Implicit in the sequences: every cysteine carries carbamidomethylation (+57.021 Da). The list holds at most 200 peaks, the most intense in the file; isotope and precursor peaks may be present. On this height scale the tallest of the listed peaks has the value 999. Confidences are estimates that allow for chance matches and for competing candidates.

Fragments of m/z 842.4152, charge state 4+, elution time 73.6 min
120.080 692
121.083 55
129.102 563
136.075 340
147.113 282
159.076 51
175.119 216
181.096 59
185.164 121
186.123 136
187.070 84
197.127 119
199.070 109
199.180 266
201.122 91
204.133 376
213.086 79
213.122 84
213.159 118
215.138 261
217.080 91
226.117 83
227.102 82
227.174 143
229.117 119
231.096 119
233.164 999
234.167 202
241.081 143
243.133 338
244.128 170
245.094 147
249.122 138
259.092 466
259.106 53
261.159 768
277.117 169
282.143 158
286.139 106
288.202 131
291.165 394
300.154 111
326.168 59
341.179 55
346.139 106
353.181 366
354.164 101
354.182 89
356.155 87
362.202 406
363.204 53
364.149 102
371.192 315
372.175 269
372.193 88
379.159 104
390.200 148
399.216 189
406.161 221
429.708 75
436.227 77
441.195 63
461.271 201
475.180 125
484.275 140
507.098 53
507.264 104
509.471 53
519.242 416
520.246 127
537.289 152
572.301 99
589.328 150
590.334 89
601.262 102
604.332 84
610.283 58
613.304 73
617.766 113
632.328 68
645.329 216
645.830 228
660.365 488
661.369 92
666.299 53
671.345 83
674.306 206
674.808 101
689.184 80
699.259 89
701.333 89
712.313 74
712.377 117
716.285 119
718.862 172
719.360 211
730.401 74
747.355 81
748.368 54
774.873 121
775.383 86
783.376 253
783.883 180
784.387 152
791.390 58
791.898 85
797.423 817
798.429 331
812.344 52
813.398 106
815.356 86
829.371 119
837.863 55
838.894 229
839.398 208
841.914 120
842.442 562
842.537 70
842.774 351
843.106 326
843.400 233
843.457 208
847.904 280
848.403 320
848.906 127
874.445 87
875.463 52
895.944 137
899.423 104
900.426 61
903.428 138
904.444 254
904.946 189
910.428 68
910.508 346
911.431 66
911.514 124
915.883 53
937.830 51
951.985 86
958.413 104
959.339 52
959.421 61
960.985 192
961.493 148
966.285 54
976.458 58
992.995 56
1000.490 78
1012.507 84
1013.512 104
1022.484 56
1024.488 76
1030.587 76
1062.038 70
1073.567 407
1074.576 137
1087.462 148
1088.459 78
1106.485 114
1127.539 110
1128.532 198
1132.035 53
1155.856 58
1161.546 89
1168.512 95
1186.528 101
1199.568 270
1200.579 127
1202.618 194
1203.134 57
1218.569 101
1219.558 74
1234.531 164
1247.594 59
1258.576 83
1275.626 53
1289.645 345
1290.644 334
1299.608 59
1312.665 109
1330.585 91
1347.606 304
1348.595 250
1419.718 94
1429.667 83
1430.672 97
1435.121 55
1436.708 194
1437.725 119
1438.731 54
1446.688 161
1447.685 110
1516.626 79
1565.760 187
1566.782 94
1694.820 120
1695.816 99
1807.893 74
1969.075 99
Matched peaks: 147.11 y1 +K; 204.13 y2 +G; 291.17 y3 +S; 362.20 y4 +A; 461.27 y5 +V; 589.33 y6 +Q; 660.37 y7 +A; 797.42 y8 +H; 399.22 y8^2; 910.51 y9 +I; 1073.57 y10 +Y; 537.29 y10^2; 1202.62 y11 +E; 1289.65 y12 +S; 645.33 y12^2; 1436.71 y13 +F; 718.86 y13^2; 1565.76 y14 +E; 783.38 y14^2; 847.90 y15^2 +E; 1807.89 y16 +L; 904.44 y16^2; 960.99 y17^2 +L; 261.16 b2 +LF; 390.20 b3 +E; 519.24 b4 +E; 632.33 b5 +I; 747.36 b6 +D; 1161.55 b10; 1218.57 b11 +G; 1347.61 b12 +E; 674.31 b12^2; 1446.69 b13 +V; 129.10 y1-H2O; 186.12 y2-H2O; 572.30 y6-NH3; 774.87 y14-NH3^2; 838.89 y15-H2O^2; 951.99 y17-H2O^2; 1330.59 b12-NH3; 233.16 a2; 604.33 a5; 719.36 a6; 159.08 AS internal; 185.16 VL-CO internal; 187.07 GE internal; 199.07 SE-H2O internal; 199.18 LL-CO internal; 201.12 ID-CO internal; 213.16 VL internal; 215.14 EI-CO internal; 217.08 SE internal; 227.17 LL internal; 229.12 ID internal; 231.10 EE-CO internal; 241.08 EE-H2O internal; 243.13 EI internal; 244.13 DK internal; 249.12 FE-CO internal; 259.09 EE internal; 259.11 FE-H2O internal; 277.12 FE internal; 286.14 GEV internal; 346.14 EFS-H2O internal; 354.16 EEI-H2O internal; 364.15 EFS internal; 372.18 EEI internal; 406.16 FEE internal; 436.23 HAQV internal; 120.08 immonium F; 136.08 immonium Y; 121.08 immonium F 13C; 234.17 a2 13C; 363.20 y4 13C; 520.25 b4 13C; 590.33 y6 13C; 645.83 y12^2 13C; 661.37 y7 13C; 674.81 b12^2 13C; 783.88 y14^2 13C; 784.39 y14^2 13C2; 798.43 y8 13C; 839.40 y15-H2O^2 13C; 848.40 y15^2 13C; 848.91 y15^2 13C2; 904.95 y16^2 13C; 911.51 y9 13C; 961.49 y17^2 13C; 1074.58 y10 13C; 1290.64 y12 13C; 1447.69 b13 13C
Assignment: LFEEIDKDGNGEVLLEEFSEYIHAQVASGK
Confidence in the match: 0.99
Mods: none | Formula: C150H228N36O52 | Monoisotopic mass: 3365.6303 Da | Mass error: +0.4 ppm | Backbone bonds with an ion: 25 of 29 | Observed mass: 3365.632 Da | Stretches of unproven order: L1-F2, K7-N10

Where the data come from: Sample origin: Homo sapiens. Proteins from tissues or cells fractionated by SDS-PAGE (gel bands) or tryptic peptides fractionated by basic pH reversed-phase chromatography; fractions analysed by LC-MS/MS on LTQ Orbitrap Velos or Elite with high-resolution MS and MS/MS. Experimental condition: clinical group: histologically normal; time: fetal; material: heart; extract: basic reversed-phase peptide fractionation; method: basic reversed-phase fractionation, LTQ Orbitrap Elite; fraction: 13. Which fragmentation method? HCD.